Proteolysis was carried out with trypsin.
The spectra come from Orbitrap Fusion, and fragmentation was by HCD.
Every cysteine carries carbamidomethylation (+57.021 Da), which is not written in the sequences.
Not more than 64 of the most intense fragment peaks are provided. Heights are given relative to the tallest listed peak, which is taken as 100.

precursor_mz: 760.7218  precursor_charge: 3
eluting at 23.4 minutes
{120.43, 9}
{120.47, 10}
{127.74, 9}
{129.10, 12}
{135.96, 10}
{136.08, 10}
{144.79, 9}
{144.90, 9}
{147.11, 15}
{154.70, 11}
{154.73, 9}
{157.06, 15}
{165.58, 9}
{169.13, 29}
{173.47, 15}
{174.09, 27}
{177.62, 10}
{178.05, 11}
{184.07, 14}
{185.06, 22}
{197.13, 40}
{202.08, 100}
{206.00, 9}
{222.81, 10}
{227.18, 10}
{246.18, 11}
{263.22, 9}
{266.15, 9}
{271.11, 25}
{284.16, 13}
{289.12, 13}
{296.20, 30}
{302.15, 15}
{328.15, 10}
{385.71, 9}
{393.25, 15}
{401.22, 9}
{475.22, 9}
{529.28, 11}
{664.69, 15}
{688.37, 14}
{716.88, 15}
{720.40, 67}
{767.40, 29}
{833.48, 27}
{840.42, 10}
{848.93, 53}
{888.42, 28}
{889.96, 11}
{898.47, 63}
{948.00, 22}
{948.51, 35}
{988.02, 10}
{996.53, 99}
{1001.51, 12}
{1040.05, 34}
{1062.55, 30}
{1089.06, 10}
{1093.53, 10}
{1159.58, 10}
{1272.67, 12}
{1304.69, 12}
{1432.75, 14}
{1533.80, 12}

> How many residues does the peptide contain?
A total of 21 residues.

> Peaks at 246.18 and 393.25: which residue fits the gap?
The residue matching the gap of 147.07 is phenylalanine (F), residue mass 147.07.

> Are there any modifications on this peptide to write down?
Negative.

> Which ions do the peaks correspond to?
129.10 y1-H2O; 136.08 Imm-Y; 147.11 y1; 174.09 a2; 184.07 b2-H2O; 185.06 b2-NH3; 197.13 y3^2; 202.08 b2; 246.18 y2; 266.15 internal-SPV-H2O; 271.11 b3-H2O; 284.16 internal-SPV; 289.12 b3; 296.20 internal-PVV; 328.15 internal-PTE; 393.25 y3; 475.22 internal-PTEF; 664.69 y18^3; 688.37 y12^2; 716.88 y13^2; 720.40 y6; 767.40 y14^2; 833.48 y7; 840.42 y15-NH3^2; 848.93 y15^2; 888.42 b9-NH3; 889.96 y16-NH3^2; 898.47 y16^2; 948.00 y17^2; 948.51 y8; 988.02 y18-NH3^2; 996.53 y18^2; 1040.05 y19^2; 1062.55 y9; 1304.69 y11; 1432.75 y13; 1533.80 y14

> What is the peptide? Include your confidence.
NSSPVVYTGANKNDLPTEFVK, probability 99%